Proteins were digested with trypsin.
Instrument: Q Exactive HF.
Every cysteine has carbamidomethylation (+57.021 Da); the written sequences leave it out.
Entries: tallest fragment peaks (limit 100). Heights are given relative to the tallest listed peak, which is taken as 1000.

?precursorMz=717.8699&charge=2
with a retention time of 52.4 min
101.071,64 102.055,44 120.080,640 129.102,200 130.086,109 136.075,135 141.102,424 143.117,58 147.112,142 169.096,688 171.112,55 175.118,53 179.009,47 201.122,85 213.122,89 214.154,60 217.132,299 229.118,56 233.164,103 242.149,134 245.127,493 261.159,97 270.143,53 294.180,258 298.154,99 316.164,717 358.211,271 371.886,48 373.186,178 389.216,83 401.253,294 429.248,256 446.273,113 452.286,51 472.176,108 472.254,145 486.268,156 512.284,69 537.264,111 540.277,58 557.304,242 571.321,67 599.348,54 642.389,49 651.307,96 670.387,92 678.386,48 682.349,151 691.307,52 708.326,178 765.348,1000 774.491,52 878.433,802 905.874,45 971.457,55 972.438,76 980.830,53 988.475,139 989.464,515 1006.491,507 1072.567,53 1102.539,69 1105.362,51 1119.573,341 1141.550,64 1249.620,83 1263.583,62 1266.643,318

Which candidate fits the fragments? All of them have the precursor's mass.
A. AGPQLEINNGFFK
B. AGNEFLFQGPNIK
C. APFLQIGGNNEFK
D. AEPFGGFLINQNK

C (APFLQIGGNNEFK). Match counts for b and y ions: 4 for A, 2 for B, 17 for C and 4 for D.

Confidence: high, 99%
Fragment matches:
mz,ion
147.112,y1 +K
294.180,y2 +F
537.264,y4 +NE
651.307,y5 +N
708.326,y6 +G
765.348,y7 +G
878.433,y8 +I
1006.491,y9 +Q
1119.573,y10 +L
1266.643,y11 +F
682.349,y12++ +P
169.096,b2 +AP
316.164,b3 +F
429.248,b4 +L
557.304,b5 +Q
670.387,b6 +I
1141.550,b11
129.102,y1-H2O
130.086,y1-NH3
691.307,y6-NH3
988.475,y9-H2O
989.464,y9-NH3
1102.539,y10-NH3
1249.620,y11-NH3
298.154,b3-H2O
540.277,b5-NH3
141.102,a2
401.253,a4
642.389,a6
143.117,internal-IG-CO
171.112,internal-IG
214.154,internal-LQ-CO
217.132,internal-PF-CO
233.164,internal-FL-CO
242.149,internal-LQ
245.127,internal-PF
261.159,internal-FL
358.211,internal-PFL
389.216,internal-FLQ
486.268,internal-PFLQ
599.348,internal-PFLQI
101.071,imm. Q
102.055,imm. E
120.080,imm. F